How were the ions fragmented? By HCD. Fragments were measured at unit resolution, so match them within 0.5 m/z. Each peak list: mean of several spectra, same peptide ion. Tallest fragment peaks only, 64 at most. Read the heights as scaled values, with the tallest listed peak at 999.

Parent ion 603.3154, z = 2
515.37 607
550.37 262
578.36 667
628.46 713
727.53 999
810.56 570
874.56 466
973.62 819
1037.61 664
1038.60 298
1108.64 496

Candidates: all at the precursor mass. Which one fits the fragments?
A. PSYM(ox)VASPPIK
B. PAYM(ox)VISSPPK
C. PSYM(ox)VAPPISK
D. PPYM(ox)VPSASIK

Answer B: PAYM(ox)VISSPPK. The b and y ion matches total 1 for A, 7 for B, 1 for C and 1 for D.

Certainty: 0.99
Fragment matches: 515.37 -> y(5); 628.46 -> y(6); 727.53 -> y(7); 874.56 -> y(8); 1037.61 -> y(9); 1108.64 -> y(10); 578.36 -> b(5); 550.37 -> a(5); 1038.60 -> y(9) isotope